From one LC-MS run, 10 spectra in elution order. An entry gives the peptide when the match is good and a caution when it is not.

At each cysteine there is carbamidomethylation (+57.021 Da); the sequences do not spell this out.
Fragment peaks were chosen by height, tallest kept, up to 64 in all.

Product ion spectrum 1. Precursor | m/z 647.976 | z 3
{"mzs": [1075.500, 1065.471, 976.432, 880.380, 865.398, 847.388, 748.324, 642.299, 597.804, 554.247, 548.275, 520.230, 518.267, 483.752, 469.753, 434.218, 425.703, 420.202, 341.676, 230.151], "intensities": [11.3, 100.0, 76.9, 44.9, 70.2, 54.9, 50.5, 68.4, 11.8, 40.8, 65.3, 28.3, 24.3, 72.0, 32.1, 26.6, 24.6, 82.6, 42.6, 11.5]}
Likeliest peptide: RMEHKGQVEVDDSQQR (high)
Modifications: none
Ion assignments:
518.267  y4
748.324  y6
847.388  y7
976.432  y8
1075.500  y9
554.247  b4
341.676  b5++
434.218  b7++
483.752  b8++
548.275  b9++
597.804  b10++
425.703  b7-NH3++
642.299  prec-NH3+++

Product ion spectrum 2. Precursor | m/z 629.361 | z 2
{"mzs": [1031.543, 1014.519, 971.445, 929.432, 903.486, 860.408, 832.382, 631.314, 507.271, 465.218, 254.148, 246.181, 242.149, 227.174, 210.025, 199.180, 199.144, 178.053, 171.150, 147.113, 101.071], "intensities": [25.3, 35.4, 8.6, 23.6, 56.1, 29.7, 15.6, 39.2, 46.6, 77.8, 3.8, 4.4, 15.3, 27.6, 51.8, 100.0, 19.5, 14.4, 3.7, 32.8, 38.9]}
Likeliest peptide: IIQGSGNQTLVK (high)
Modifications: none
Ion assignments:
147.113  y1
246.181  y2
903.486  y9
1031.543  y10
227.174  b2
1014.519  y10-NH3
507.271  y10-H2O++
199.180  a2
242.149  int IQ
101.071  Imm-Q

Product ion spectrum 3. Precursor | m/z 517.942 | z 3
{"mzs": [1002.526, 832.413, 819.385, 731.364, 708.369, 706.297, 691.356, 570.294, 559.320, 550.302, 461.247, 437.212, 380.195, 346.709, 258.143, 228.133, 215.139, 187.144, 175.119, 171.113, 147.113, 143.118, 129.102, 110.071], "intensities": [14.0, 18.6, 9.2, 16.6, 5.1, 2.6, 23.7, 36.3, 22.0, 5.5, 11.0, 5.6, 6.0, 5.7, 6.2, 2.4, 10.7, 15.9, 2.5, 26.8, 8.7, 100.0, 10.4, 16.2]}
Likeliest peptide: AVLEHGITGNGEVQK (high)
Modifications: none
Ion assignments:
147.113  y1
731.364  y7
832.413  y8
1002.526  y10
570.294  y11++
691.356  y13++
171.113  b2
550.302  b5
129.102  y1-H2O
258.143  y2-NH3
143.118  a2
187.144  int IT-CO
215.139  int IT
228.133  int VQ
380.195  int LEH
437.212  int LEHG
110.071  Imm-H

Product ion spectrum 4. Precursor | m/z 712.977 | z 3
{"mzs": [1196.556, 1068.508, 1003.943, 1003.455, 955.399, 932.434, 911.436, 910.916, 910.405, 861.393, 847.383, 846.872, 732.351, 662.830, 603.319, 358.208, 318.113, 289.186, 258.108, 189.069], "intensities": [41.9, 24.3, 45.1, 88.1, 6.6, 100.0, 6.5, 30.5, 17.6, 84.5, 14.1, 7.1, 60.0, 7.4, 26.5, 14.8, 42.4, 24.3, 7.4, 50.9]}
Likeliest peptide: MGEAQDKMNEAAEENAEAAK (high)
Modifications: none
Ion assignments:
289.186  y3
603.319  y6
732.351  y7
861.393  y8
932.434  y9
1003.455  y10
910.405  y17++
189.069  b2
318.113  b3
258.108  int GEA

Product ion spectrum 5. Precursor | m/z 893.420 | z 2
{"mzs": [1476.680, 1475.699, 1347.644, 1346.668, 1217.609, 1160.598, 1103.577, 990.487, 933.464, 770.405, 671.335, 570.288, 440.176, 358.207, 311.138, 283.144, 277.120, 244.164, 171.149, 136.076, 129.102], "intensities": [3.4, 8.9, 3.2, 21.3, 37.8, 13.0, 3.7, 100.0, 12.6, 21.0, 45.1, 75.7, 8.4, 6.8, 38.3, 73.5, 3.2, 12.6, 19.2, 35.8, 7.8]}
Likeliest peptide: YFEEGGIGYVTPDNPK (very high)
Modifications: none
Ion assignments:
244.164  y2
358.207  y3
570.288  y5
671.335  y6
770.405  y7
933.464  y8
990.487  y9
1103.577  y10
1160.598  y11
1217.609  y12
1346.668  y13
1475.699  y14
311.138  b2
440.176  b3
129.102  y1-H2O
283.144  a2
277.120  int FE
136.076  Imm-Y

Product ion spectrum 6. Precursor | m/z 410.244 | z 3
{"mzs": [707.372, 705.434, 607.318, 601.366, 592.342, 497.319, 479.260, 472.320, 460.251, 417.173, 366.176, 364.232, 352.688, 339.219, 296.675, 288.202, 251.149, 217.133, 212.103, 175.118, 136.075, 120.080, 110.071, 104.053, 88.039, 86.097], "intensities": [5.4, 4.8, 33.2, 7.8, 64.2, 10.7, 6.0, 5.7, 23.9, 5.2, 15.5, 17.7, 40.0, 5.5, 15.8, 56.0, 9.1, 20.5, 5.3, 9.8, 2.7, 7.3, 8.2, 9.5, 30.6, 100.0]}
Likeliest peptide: RVLAGMEALLR (very high)
Modifications: none
Ion assignments:
175.118  y1
288.202  y2
472.320  y4
601.366  y5
497.319  b5
120.080  b2-NH3++
86.097  Imm-L/I
104.053  Imm-M

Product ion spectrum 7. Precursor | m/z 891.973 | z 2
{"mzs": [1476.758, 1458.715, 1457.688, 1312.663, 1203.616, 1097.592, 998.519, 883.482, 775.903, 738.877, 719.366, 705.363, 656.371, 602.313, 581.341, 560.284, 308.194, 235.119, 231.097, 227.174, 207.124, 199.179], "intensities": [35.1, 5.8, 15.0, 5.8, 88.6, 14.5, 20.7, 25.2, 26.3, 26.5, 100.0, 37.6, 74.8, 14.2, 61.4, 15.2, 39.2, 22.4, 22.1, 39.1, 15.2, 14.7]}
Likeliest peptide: LLVDGGMVDNIPVDVAR (high)
Modifications: none
Ion assignments:
656.371  y6
883.482  y8
998.519  y9
1097.592  y10
1457.688  y14
227.174  b2
199.179  a2

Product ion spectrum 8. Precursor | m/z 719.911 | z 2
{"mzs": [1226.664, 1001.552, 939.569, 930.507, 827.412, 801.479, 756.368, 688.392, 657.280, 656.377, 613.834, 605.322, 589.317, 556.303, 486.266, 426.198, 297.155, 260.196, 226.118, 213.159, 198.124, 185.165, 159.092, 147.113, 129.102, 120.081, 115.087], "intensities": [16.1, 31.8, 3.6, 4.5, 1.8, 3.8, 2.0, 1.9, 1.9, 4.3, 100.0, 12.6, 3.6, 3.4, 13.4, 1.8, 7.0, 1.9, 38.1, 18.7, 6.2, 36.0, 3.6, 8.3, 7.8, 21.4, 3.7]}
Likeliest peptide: IVPQAELVEEALK (very high)
Modifications: none
Ion assignments:
147.113  y1
260.196  y2
589.317  y5
688.392  y6
801.479  y7
930.507  y8
1001.552  y9
1226.664  y11
613.834  y11++
213.159  b2
129.102  y1-H2O
556.303  y10-H2O++
605.322  y11-NH3++
185.165  a2
198.124  int PQ-CO
226.118  int PQ
297.155  int PQA
426.198  int PQAE

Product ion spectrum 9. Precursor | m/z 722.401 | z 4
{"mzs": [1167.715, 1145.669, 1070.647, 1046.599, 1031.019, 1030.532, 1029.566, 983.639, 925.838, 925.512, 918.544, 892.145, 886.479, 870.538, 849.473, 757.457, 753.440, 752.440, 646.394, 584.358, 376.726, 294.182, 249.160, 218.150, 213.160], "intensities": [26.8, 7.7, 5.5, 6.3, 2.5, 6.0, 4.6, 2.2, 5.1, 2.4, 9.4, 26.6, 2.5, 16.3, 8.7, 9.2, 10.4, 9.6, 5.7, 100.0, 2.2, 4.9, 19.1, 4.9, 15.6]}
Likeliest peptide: IVETLTRLEDDETLLVQSGKPVGVFK (low)
Ion assignments:
294.182  y2
646.394  y6
918.544  y9
1046.599  y10
1145.669  y11
892.145  y24+++
213.160  b2
757.457  y7-NH3
1029.566  y10-NH3

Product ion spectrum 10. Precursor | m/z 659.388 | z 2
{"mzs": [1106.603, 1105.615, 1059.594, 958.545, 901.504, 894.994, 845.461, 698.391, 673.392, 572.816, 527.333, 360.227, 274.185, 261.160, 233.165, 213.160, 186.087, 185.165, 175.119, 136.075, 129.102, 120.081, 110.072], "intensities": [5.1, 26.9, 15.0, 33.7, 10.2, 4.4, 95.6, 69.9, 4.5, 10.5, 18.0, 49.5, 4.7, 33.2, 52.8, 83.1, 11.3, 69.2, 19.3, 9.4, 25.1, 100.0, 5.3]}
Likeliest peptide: VLFLFGNPAAIR (very high)
Modifications: none
Ion assignments:
175.119  y1
527.333  y5
698.391  y7
845.461  y8
958.545  y9
1105.615  y10
213.160  b2
360.227  b3
185.165  a2
233.165  int LF-CO
261.160  int LF
120.081  Imm-F

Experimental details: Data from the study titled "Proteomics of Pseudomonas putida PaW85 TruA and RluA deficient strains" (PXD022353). The sample comes from Pseudomonas putida KT2440. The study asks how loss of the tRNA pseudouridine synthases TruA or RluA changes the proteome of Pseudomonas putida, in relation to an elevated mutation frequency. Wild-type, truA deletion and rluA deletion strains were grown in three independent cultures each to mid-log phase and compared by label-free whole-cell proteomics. Sample details: strain: PaW85 (KT2440 isogenic); material: whole cells; genotype: truA deletion; medium: M9 glucose + casamino acids; time: mid-log phase. For digestion, trypsin was used. Instrument = LTQ Orbitrap XL.